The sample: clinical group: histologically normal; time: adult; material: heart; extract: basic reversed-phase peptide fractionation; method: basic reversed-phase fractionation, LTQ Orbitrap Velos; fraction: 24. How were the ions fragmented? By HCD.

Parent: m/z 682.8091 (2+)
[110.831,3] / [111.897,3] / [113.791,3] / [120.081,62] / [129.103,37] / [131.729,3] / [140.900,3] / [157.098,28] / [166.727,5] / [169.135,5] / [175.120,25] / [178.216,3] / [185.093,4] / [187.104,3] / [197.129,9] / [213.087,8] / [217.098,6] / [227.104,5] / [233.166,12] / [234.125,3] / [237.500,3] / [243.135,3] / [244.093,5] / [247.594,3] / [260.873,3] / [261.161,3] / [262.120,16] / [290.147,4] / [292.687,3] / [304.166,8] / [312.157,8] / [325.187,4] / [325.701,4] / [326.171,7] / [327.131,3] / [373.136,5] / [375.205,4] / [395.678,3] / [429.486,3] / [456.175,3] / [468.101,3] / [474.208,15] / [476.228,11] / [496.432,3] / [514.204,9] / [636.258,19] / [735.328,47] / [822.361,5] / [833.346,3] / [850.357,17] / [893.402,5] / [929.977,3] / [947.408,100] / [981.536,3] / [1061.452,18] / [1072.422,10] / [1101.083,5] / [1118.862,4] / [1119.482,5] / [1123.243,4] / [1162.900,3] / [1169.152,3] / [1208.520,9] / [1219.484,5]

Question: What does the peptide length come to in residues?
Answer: The peptide is 10 residues long.

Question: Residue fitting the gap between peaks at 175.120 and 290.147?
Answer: The spacing comes out at 115.027. That corresponds to aspartate (D), residue mass 115.027.

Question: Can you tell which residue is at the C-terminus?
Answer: R (arginine).

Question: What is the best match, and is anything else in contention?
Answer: (+43.01)-LFNPDVC(+57.02)WDR - 0.99

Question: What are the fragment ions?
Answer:
m/z 175.120: y1 +R
m/z 290.147: y2 +D
m/z 476.228: y3 +W
m/z 636.258: y4 +C(+57.02)
m/z 735.328: y5 +V
m/z 850.357: y6 +D
m/z 947.408: y7 +P
m/z 474.208: y7++
m/z 1061.452: y8 +N
m/z 1208.520: y9 +F
m/z 157.098: b1 +(+43.01)-L
m/z 304.166: b2 +F
m/z 129.103: a1
m/z 185.093: int(PD-CO)
m/z 213.087: int(PD)
m/z 234.125: int(FN-CO)
m/z 262.120: int(FN)
m/z 312.157: int(PDV)
m/z 327.131: int(NPD)
m/z 120.081: immonium F

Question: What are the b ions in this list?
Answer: b1 and b2.

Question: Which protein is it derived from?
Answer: Cytochrome c oxidase subunit NDUFA4 (NDUFA4, O00483), residues 38 to 47.

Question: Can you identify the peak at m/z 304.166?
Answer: Ion: b2. m/z: 304.166. Corresponds to the first 2 residues (LF), charge 1+.